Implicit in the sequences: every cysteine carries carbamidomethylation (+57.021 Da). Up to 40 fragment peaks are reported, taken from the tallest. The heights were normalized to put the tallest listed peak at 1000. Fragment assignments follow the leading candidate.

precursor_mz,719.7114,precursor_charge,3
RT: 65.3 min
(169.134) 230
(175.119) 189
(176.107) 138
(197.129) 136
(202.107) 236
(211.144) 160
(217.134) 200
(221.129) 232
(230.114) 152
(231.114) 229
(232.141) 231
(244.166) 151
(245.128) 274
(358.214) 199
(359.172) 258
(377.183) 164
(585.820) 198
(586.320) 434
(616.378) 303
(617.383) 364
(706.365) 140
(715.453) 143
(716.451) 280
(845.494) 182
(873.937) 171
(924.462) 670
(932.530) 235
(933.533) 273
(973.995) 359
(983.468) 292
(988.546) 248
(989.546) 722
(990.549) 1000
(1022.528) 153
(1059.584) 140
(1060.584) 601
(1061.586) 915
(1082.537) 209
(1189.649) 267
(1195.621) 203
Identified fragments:
175.119  y1+
211.144  b2+
873.937  y15++
924.462  y16++
973.995  y17++
1022.528  y18++
Best match: LPVTVEVREDGDEIAVPYR
Assignment confidence: probable, 90%
Modified residues: none
Formula: C95H153N25O32
Calculated mass: 2156.1113 Da
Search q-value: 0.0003
Source protein: Uncharacterized protein (Esi_0063_0057, D7G587)
Position in protein: 263-281
Stretches of unproven order: V5-Y18

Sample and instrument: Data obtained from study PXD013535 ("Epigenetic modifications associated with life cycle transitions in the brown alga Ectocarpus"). The biological source of the sample is Ectocarpus siliculosus. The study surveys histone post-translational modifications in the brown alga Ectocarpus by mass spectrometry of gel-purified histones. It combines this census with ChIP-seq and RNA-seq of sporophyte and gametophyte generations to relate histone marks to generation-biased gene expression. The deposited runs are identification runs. Conditions of this sample: strain: Ec32; material: histones from isolated nuclei; extract: acid-extracted histones, SDS-PAGE gel band, protease digest. The digesting enzyme was trypsin. Measured on Q Exactive HF-X (HCD).